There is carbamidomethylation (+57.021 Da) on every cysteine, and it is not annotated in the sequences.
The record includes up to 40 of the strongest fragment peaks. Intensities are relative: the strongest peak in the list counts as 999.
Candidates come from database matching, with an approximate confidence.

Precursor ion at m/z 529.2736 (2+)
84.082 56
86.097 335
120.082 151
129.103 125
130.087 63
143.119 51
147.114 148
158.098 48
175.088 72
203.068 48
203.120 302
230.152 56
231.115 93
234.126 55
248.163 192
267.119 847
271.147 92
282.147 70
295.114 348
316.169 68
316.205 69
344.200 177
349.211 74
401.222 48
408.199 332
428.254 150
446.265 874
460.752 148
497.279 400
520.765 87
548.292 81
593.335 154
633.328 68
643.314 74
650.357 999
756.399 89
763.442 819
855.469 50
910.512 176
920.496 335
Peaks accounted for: imm K-NH3 = 84.082, imm L/I = 86.097, imm F = 120.082, y4-H2O+ = 428.254, y4+ = 446.265, precursor-NH3++ = 520.765, y5+ = 593.335, y6-NH3+ = 633.328, y6+ = 650.357, y7+ = 763.442
Candidates, best first:
* T(+79.97)IIGFKIN(+0.98)A, confident
Mods: phosphorylation on T1 and deamidation on N8
Chemical formula: C46H77N10O16P
Bond coverage: 4 of 8
Observed mass: 1056.533 Da
Residues the ladder does not order: T1-I2, K6-A9

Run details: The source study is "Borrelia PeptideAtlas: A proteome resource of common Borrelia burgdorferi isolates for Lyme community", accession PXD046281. The sample under study is from Borreliella burgdorferi. Experimental condition: run type: fraction series; strain: B31-5A4; extract: total proteome, high pH reversed-phase fractionation; fraction: fraction 12.